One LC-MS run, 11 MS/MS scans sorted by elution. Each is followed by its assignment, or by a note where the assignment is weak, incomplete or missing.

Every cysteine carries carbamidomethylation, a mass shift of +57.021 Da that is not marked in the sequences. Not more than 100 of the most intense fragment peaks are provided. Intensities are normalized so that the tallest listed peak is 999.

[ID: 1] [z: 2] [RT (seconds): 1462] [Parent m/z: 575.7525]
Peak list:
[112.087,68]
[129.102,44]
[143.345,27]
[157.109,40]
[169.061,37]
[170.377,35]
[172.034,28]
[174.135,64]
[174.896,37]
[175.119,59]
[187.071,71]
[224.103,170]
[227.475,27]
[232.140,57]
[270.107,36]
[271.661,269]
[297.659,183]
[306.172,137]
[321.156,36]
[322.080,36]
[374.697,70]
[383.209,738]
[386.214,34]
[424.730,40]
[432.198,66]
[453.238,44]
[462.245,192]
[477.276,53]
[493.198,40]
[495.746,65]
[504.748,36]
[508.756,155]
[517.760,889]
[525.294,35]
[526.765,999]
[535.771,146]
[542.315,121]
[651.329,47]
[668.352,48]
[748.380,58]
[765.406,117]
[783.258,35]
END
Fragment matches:
y1: 175.119
y2: 232.140
y5: 542.315
y5^2+: 271.661
y8^2+: 432.198
b2: 187.071
y1-H2O: 157.109
y6-H3PO4^2+: 306.172
y7-H3PO4: 668.352
y8-H3PO4: 765.406
y8-H3PO4^2+: 383.209
y10-H3PO4^2+: 462.245
b2-H2O: 169.061
b3-H2O: 270.107
precursor-H3PO4^2+: 526.765
internal-PGS[Phospho]: 322.080
imm(R-NH3): 112.087
Peptide call: EGTPGS[Phospho]PGRGR
Chance of being right: 99%
Next best: -
Modifications: phosphorylation on S6 | Chemical formula: C42H72N17O19P | Matched intensity: 56% | Backbone bonds with an ion: 5 of 10 | Protein match: AT-rich interactive domain-containing protein 3A (ARID3A, Q99856) | Residues: 96-106 | Protein's organism: Homo sapiens

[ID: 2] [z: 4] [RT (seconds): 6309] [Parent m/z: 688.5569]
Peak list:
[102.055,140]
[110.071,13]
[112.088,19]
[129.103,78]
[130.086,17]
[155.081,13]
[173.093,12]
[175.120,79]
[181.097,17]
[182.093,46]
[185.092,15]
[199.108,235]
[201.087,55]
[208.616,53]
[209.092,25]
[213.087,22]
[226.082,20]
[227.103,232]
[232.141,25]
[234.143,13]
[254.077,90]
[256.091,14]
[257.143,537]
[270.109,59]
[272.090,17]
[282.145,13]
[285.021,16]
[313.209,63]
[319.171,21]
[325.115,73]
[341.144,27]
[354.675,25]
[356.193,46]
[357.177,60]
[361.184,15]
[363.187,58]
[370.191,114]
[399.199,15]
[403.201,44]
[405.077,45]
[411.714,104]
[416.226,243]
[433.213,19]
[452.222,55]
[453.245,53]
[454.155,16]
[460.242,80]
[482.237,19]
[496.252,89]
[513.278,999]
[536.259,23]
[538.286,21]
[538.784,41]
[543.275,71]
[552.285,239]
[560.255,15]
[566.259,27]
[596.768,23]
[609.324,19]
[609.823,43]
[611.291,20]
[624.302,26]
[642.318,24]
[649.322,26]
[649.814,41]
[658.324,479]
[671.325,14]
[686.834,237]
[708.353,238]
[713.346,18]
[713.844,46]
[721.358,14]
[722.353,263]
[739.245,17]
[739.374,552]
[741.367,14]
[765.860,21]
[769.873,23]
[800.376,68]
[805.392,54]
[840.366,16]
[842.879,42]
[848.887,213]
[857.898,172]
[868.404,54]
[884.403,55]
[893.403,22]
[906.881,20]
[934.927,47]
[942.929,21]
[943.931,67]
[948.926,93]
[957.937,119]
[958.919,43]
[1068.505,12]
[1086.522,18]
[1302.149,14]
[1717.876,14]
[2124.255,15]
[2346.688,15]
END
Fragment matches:
y1: 175.120
y2: 232.141
y3: 319.171
y4: 416.226
y4^2+: 208.616
y5: 513.278
y5^2+: 257.143
y6: 642.318
y7: 739.374
y7^2+: 370.191
b2: 313.209
b6^2+: 363.187
b7^2+: 411.714
b8^2+: 460.242
b10^2+: 552.285
b12^2+: 658.324
b13^2+: 686.834
b14^2+: 722.353
b15^2+: 765.860
b17^2+: 906.881
y4-NH3: 399.199
y5-NH3: 496.252
y7-H2O: 721.358
y7-H2O^2+: 361.184
b5-NH3: 611.291
b6-NH3^2+: 354.675
b7-NH3: 805.392
b7-NH3^2+: 403.201
b10-NH3: 1086.522
b10-H2O^2+: 543.275
b12-H2O^2+: 649.322
b12-NH3^2+: 649.814
b14-H2O^2+: 713.346
b14-NH3^2+: 713.844
b16-H3PO4^2+: 800.376
b16-H2O^2+: 840.366
b17-H3PO4^2+: 857.898
b18-H3PO4^2+: 893.403
b19-H3PO4^2+: 957.937
internal-GP: 155.081
internal-AE-CO: 173.093
internal-PS: 185.092
internal-EP-CO: 199.108
internal-AE: 201.087
internal-EP-H2O: 209.092
internal-PD: 213.087
internal-EP: 227.103
internal-PDG: 270.109
internal-PPS: 282.145
internal-PDGA: 341.144
imm(E): 102.055
imm(R-NH3): 112.088
Peptide call: RREEGPPPPSPDGASS[Phospho]DAEPEPPSGR
Chance of being right: 70%
Next best: RREEGPPPPSPDGAS[Phospho]SDAEPEPPSGR 30%
The fragments leave the site open.
Protein match: Structural maintenance of chromosomes protein 4 (SMC4, Q9NTJ3) | Residues: 13-38 | Protein's organism: Homo sapiens

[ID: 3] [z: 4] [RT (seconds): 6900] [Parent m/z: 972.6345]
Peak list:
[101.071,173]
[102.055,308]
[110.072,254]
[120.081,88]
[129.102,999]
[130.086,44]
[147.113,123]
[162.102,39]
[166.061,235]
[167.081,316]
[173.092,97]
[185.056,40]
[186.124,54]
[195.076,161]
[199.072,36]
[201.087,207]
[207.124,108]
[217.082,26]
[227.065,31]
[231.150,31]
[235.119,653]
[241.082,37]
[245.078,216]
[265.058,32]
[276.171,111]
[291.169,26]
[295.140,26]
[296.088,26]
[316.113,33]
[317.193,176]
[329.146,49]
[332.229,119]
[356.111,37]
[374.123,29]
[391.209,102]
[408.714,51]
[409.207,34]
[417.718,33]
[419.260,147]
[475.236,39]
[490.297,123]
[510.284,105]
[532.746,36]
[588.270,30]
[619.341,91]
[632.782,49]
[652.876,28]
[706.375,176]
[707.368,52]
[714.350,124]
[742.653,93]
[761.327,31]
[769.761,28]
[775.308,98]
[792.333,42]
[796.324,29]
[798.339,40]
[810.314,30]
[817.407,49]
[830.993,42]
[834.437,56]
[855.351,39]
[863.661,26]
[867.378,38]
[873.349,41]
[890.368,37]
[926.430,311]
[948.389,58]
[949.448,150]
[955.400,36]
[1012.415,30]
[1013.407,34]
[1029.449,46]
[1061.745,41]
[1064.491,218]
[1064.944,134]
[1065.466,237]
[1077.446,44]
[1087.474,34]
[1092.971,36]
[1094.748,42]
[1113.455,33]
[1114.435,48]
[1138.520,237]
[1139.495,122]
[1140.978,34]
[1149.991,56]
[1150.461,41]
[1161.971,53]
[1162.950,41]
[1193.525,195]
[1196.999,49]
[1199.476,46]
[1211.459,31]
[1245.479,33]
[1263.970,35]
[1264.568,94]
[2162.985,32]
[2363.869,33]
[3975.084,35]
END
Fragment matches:
y1: 147.113
y3: 332.229
y4: 419.260
y5: 490.297
y6: 619.341
y7: 706.375
y8: 834.437
y8^2+: 417.718
y9: 949.448
y9^2+: 475.236
y10: 1064.491
y10^2+: 532.746
y11: 1193.525
y12: 1264.568
y12^2+: 632.782
y17^2+: 948.389
b2: 276.171
b4: 510.284
y1-H2O: 129.102
y1-NH3: 130.086
y8-NH3: 817.407
y8-H2O^2+: 408.714
y8-NH3^2+: 409.207
y11-H2O^2+: 588.270
b15-H3PO4^2+: 890.368
b17-H3PO4^2+: 1012.415
internal-DEA: 316.113
imm(Q): 101.071
imm(E): 102.055
imm(H): 110.072
imm(F): 120.081
Peptide call: FKPHPS[Phospho]NMM[Oxidation]S[Phospho]KLSSEDEEEDEAEDDQSEASGKK
Chance of being right: 15%
Next best: FKPHPSNM[Oxidation]MS[Phospho]KLS[Phospho]SEDEEEDEAEDDQSEASGKK 15%; FKPHPS[Phospho]NM[Oxidation]MSKLS[Phospho]SEDEEEDEAEDDQSEASGKK 15%; FKPHPS[Phospho]NM[Oxidation]MS[Phospho]KLSSEDEEEDEAEDDQSEASGKK 15%
The fragments leave the site open.

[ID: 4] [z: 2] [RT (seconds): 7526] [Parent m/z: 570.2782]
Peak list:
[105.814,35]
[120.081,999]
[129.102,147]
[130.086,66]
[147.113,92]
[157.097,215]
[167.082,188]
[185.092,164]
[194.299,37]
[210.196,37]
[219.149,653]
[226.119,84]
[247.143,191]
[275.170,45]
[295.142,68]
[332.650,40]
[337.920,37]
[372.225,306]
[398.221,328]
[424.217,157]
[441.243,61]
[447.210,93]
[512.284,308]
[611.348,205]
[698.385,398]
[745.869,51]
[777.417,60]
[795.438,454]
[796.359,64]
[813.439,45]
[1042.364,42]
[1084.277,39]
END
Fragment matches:
y1: 147.113
y2: 275.170
y3: 372.225
y7: 796.359
y8^2+: 447.210
b2: 247.143
y1-H2O: 129.102
y1-NH3: 130.086
y4-H3PO4: 441.243
y6-H3PO4: 611.348
y7-H3PO4: 698.385
y8-H3PO4: 795.438
y8-H3PO4^2+: 398.221
b5-H2O: 512.284
a2: 219.149
internal-PS-CO: 157.097
internal-PS-H2O: 167.082
internal-PS: 185.092
internal-PQ: 226.119
imm(F): 120.081
Peptide call: VFPSVAS[Phospho]PQK
Chance of being right: 99%
Next best: -
Modifications: phosphorylation on S7 | Chemical formula: C49H79N12O17P | Matched intensity: 89% | Backbone bonds with an ion: 5 of 9 | Protein match: Hemogen (HEMGN, Q9BXL5) | Residues: 117-126 | Protein's organism: Homo sapiens

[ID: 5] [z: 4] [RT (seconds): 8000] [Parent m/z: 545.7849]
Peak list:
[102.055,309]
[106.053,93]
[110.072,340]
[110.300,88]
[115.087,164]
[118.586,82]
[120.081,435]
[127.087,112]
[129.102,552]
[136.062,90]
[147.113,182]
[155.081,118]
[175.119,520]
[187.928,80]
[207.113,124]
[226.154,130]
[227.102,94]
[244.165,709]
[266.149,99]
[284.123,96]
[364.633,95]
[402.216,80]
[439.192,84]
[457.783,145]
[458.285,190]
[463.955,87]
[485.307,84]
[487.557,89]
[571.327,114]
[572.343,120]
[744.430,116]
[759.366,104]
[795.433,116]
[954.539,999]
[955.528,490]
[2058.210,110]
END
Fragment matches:
y1: 147.113
y2: 244.165
y5: 485.307
y6: 572.343
b2: 226.154
b9^2+: 457.783
y1-H2O: 129.102
imm(E): 102.055
Peptide call: KPRPPPALGPEETS[Phospho]ASAGLPK
Chance of being right: 55%
Next best: KPRPPPALGPEET[Phospho]SASAGLPK 30%
The fragments leave the site open.
Protein match: Protein SET (SET, Q01105) | Residues: 15-35 | Protein's organism: Homo sapiens

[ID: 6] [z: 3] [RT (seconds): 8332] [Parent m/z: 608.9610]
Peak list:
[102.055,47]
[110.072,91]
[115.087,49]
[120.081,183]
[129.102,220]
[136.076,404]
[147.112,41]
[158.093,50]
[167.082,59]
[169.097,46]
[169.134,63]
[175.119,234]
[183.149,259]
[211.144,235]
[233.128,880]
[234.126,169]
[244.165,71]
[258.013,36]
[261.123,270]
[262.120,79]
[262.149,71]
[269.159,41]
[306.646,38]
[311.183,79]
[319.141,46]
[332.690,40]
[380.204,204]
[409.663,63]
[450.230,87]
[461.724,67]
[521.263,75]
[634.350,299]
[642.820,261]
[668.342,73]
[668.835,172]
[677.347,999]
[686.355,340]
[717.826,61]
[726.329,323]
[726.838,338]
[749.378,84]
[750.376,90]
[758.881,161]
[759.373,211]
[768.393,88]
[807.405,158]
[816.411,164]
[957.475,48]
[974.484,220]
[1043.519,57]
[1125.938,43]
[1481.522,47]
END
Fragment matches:
y1: 175.119
y2: 262.149
y4: 450.230
y5: 521.263
y6: 634.350
y7: 749.378
y9: 974.484
y13^2+: 726.329
b2: 211.144
y1-NH3: 158.093
y9-NH3: 957.475
y10-H3PO4: 1043.519
y13-H3PO4^2+: 677.347
y13-NH3^2+: 717.826
y14-H3PO4^2+: 758.881
y15-H3PO4^2+: 807.405
a2: 183.149
internal-PY-CO: 233.128
internal-PY: 261.123
internal-PGR: 311.183
imm(Y): 136.076
Peptide call: IPYPGRS[Phospho]PQDLASTSR
Chance of being right: 99%
Next best: -
Modifications: phosphorylation on S7 | Chemical formula: C75H122N23O28P | Matched intensity: 59% | Backbone bonds with an ion: 9 of 15 | Protein match: Chromobox protein homolog 8 (CBX8, Q9HC52) | Residues: 104-119 | Protein's organism: Homo sapiens

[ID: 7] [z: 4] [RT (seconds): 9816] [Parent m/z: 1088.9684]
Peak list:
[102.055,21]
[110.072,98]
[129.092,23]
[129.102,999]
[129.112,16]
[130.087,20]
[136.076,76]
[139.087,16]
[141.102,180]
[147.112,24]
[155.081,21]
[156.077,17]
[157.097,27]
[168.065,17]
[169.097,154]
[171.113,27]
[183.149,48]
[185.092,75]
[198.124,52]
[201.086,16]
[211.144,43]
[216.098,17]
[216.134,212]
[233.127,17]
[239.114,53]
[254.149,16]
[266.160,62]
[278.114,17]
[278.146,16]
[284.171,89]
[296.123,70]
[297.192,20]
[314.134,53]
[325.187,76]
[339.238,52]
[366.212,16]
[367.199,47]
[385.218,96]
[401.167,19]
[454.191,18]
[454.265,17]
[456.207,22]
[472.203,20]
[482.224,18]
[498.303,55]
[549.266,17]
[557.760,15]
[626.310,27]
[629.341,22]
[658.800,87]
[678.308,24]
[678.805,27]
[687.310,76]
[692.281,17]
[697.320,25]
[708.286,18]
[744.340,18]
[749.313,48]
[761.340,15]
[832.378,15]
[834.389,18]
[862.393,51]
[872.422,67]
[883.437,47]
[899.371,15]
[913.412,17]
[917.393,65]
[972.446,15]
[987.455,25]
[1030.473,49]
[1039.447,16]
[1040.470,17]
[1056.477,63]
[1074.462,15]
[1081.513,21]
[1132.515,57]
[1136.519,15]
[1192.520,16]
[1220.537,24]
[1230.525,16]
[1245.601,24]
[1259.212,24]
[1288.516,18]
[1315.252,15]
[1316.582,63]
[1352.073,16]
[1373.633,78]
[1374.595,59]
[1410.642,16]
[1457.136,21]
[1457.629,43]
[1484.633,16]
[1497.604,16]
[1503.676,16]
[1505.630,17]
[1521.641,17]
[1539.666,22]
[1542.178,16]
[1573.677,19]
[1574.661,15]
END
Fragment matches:
y1: 147.112
y2: 284.171
y3: 385.218
y4: 498.303
y5: 629.341
y7: 872.422
y8: 987.455
y11^3+: 472.203
y27^3+: 1074.462
b2: 216.134
b3^2+: 157.097
b12: 1132.515
b13: 1245.601
y1-H2O: 129.102
y1-NH3: 130.087
y2-H2O: 266.160
y9-H3PO4: 1056.477
y11-H3PO4: 1316.582
y11-H3PO4^2+: 658.800
y12-H3PO4: 1373.633
y12-H3PO4^2+: 687.310
y14-H3PO4: 1573.677
y25-NH3^2+: 1497.604
y26-H3PO4^2+: 1505.630
b2-H2O: 198.124
b4-H2O: 366.212
b4-NH3: 367.199
b12-H2O^2+: 557.760
internal-SAG: 216.098
internal-GYG: 278.114
internal-PSE-H2O: 296.123
internal-KPA: 297.192
internal-PSE: 314.134
internal-PLK: 339.238
internal-PSES: 401.167
internal-PLKD: 454.265
internal-PAPSE: 482.224
internal-PLKDGD: 626.310
imm(E): 102.055
imm(H): 110.072
imm(Y): 136.076
Peptide call: SKPAPSESAGYGIPLKDGDEKT[Phospho]DEEAEGPYS[Phospho]DNEMLTHK
Chance of being right: 60%
Next best: SKPAPS[Phospho]ESAGYGIPLKDGDEKTDEEAEGPYS[Phospho]DNEMLTHK 10%; SKPAPSES[Phospho]AGYGIPLKDGDEKTDEEAEGPYS[Phospho]DNEMLTHK 10%
The fragments leave the site open.
Protein match: Receptor expression-enhancing protein 3 (REEP3, Q6NUK4) | Residues: 180-218 | Protein's organism: Homo sapiens

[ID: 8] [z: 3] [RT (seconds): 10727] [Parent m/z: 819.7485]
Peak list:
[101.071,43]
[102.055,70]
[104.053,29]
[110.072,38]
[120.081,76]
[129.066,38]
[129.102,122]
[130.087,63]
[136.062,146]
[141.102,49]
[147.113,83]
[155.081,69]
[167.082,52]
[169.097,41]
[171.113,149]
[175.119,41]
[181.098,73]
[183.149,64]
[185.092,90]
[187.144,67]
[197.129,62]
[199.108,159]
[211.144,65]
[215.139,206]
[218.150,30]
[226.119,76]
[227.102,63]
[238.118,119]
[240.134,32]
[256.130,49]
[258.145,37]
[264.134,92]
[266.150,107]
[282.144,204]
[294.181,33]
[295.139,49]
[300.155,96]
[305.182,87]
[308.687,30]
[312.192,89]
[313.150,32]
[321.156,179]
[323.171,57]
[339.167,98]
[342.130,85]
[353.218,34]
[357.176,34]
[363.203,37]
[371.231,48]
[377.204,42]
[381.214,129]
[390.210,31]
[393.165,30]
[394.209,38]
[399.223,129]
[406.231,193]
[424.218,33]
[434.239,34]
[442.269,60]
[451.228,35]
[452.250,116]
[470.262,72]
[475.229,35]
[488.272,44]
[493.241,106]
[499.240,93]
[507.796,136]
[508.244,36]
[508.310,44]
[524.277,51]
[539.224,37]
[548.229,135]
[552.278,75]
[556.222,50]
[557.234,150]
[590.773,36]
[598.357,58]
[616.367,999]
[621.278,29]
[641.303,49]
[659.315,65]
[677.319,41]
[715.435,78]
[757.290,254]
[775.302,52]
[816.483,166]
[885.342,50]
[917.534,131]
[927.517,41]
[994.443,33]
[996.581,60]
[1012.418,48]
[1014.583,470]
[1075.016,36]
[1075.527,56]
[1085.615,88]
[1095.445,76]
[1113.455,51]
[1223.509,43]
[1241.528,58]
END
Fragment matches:
y1: 147.113
y2: 218.150
y3: 305.182
y4: 406.231
y6: 616.367
y6^2+: 308.687
y7: 715.435
y8: 816.483
y9: 917.534
y10: 1014.583
y10^2+: 507.796
y11: 1085.615
b2: 129.066
b3: 226.119
b4: 323.171
b5: 394.209
b6: 451.228
b7: 552.278
y1-H2O: 129.102
y1-NH3: 130.087
y6-H2O: 598.357
y10-H2O: 996.581
b10-H2O: 885.342
b14-H2O: 1241.528
a2: 101.071
internal-PGT-H2O: 238.118
internal-PGT: 256.130
internal-PSP-H2O: 264.134
internal-APP: 266.150
internal-PSP: 282.144
internal-PIT-H2O: 294.181
internal-PTT: 300.155
internal-PIT: 312.192
internal-PSPG: 339.167
internal-PGTT: 357.176
internal-PTTV: 399.223
internal-PPAGT: 424.218
internal-PGTTL: 470.262
Peptide call: GAPPAGTS[Phospho]PSPGTTLAPTTVPITSAK
Chance of being right: 60%
Next best: GAPPAGTSPS[Phospho]PGTTLAPTTVPITSAK 30%
The fragments leave the site open.
Protein match: Beta-crystallin B1 (CRYBB1, P53674) | Residues: 25-50 | Protein's organism: Homo sapiens

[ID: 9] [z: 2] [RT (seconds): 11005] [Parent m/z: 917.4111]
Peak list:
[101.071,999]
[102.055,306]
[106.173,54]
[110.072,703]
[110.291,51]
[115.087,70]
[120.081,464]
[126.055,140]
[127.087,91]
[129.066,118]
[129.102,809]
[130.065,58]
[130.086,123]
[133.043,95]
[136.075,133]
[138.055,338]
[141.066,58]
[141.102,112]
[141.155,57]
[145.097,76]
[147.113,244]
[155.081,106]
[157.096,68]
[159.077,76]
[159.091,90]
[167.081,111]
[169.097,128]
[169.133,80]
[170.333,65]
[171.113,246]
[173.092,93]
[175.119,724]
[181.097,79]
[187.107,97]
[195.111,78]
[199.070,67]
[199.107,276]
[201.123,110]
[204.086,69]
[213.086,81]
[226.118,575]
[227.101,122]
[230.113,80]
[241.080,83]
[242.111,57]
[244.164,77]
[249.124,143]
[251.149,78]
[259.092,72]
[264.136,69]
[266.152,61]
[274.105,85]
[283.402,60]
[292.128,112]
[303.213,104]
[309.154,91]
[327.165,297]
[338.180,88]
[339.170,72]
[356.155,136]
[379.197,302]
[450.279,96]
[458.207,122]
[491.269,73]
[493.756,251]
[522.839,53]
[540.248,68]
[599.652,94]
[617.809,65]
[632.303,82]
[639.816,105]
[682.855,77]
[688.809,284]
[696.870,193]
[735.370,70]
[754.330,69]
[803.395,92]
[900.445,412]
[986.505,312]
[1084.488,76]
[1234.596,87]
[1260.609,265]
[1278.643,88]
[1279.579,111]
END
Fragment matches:
y1: 147.113
y7: 803.395
y8: 900.445
y12^2+: 688.809
y13^2+: 754.330
b2: 199.107
b3: 327.165
b4: 458.207
y1-H2O: 129.102
y1-NH3: 130.086
y12-H3PO4: 1278.643
y12-H3PO4^2+: 639.816
b2-H2O: 181.097
b3-H2O: 309.154
a2: 171.113
imm(Q): 101.071
imm(F): 120.081
Peptide call: TPQMPPTT[Phospho]PSSSFFTK
Chance of being right: 70%
Next best: TPQMPPT[Phospho]TPSSSFFTK 20%
The fragments leave the site open.
Protein match: Gamma-interferon-inducible protein 16 (IFI16, Q16666) | Residues: 428-443 | Protein's organism: Homo sapiens

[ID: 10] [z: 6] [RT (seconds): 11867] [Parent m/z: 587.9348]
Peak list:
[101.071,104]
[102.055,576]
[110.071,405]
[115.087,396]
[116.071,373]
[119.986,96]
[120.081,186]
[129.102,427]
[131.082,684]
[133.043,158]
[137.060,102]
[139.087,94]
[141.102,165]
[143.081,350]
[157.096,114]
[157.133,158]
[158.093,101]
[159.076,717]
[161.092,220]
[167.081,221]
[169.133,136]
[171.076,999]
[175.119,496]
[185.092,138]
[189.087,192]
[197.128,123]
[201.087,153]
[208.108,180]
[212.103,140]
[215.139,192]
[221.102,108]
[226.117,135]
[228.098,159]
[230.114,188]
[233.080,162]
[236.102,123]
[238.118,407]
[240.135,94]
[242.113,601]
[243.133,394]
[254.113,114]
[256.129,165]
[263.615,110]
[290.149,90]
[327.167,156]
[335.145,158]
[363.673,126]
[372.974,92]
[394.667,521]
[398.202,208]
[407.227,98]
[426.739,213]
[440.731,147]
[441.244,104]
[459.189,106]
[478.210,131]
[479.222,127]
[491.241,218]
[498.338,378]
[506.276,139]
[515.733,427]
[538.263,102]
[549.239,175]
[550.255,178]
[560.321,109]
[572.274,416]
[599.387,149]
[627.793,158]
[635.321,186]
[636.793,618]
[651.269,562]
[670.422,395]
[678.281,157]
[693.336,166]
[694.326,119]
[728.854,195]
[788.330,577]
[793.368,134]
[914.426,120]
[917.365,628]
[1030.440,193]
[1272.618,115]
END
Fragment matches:
y1: 175.119
y2: 335.145
y4: 491.241
y5: 651.269
y6: 788.330
y6^2+: 394.667
y7: 917.365
y7^2+: 459.189
y8^2+: 515.733
y9^2+: 572.274
y10^2+: 636.793
y11^2+: 693.336
y12^2+: 728.854
y13^2+: 793.368
y17^2+: 914.426
b2: 189.087
y1-NH3: 158.093
y10-H2O^2+: 627.793
b2-H2O: 171.076
b3-H2O: 242.113
a2: 161.092
internal-AA-CO: 115.087
internal-GV-CO: 129.102
internal-SA-CO: 131.082
internal-AA: 143.081
internal-GV: 157.096
internal-SA: 159.076
internal-PS-H2O: 167.081
internal-PS: 185.092
internal-AE: 201.087
internal-SAA-H2O: 212.103
internal-LE-CO: 215.139
internal-PAG: 226.117
internal-SAA: 230.114
internal-APS-H2O: 238.118
internal-LE: 243.133
internal-APS: 256.129
internal-APSA: 327.167
internal-PSAAA: 398.202
imm(E): 102.055
imm(H): 110.071
imm(C(cam)): 133.043
Peptide call: STAPSAAAS[Phospho]ASASAAASSPAGGGAEALELLEHCGVCR
Chance of being right: 20%
Next best: STAPSAAASASASAAASS[Phospho]PAGGGAEALELLEHCGVCR 20%; STAPS[Phospho]AAASASASAAASSPAGGGAEALELLEHCGVCR 20%; S[Phospho]TAPSAAASASASAAASSPAGGGAEALELLEHCGVCR 5%
The fragments leave the site open.

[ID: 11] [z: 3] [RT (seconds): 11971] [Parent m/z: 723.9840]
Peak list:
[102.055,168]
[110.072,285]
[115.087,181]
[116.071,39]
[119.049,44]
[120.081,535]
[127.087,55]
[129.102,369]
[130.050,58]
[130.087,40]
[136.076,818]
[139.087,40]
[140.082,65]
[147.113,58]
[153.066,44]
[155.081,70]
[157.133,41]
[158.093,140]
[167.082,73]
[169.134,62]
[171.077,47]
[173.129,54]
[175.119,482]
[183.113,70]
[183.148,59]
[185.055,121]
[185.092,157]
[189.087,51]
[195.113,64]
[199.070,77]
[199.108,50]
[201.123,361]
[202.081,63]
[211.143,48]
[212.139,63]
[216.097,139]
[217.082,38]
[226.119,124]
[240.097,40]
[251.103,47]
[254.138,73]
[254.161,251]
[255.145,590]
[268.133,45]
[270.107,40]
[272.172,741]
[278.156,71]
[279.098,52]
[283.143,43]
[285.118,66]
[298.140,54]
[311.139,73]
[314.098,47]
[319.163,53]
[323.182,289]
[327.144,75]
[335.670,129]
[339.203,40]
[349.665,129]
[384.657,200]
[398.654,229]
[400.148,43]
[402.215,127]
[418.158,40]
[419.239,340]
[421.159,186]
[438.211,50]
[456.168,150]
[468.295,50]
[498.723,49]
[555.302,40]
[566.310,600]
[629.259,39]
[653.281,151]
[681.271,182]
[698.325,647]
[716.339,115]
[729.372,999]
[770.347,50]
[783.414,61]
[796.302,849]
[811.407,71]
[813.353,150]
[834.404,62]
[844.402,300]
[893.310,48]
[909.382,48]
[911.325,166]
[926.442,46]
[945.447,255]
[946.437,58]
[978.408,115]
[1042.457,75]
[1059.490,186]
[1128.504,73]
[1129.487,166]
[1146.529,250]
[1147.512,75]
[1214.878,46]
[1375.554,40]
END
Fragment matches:
y1: 175.119
y2: 272.172
y3: 419.239
y4: 566.310
y5: 729.372
y6: 844.402
y7: 945.447
y8: 1059.490
y9: 1146.529
b6: 796.302
b6^2+: 398.654
b7: 911.325
b7^2+: 456.168
y1-NH3: 158.093
y2-H2O: 254.161
y2-NH3: 255.145
y3-NH3: 402.215
y8-NH3: 1042.457
y9-H2O: 1128.504
y9-NH3: 1129.487
b4-H3PO4: 438.211
b5-H3PO4^2+: 268.133
b6-H3PO4: 698.325
b6-H3PO4^2+: 349.665
b7-H3PO4: 813.353
b8-H3PO4: 926.442
a2: 185.092
internal-IS-CO: 173.129
internal-IS-H2O: 183.113
internal-TD-CO: 189.087
internal-TD-H2O: 199.070
internal-IS: 201.123
internal-SN: 202.081
internal-NT: 216.097
internal-TD: 217.082
internal-YD-CO: 251.103
internal-YD: 279.098
internal-YF-CO: 283.143
internal-YF: 311.139
internal-SNTD: 418.158
internal-PRS[Phospho]: 421.159
internal-PRS[Phospho]PY: 681.271
imm(F): 120.081
imm(Y): 136.076
Peptide call: DPRS[Phospho]PYDISNTDYFFPR
Chance of being right: 99%
Next best: -
Modifications: phosphorylation on S4 | Chemical formula: C95H133N24O33P | Matched intensity: 71% | Backbone bonds with an ion: 11 of 16 | Protein match: Interleukin-6 receptor subunit alpha (IL6R, P08887) | Residues: 452-468 | Protein's organism: Homo sapiens

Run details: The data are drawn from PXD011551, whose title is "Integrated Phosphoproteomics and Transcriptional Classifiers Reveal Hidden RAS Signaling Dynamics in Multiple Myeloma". Taxon: Homo sapiens. The sample: health: multiple myeloma; strain: MM.1S; extract: phosphopeptide enrichment (Fe3+-IMAC). The enzyme used for digestion was trypsin. Instrument: Q Exactive Plus (fragmentation by HCD).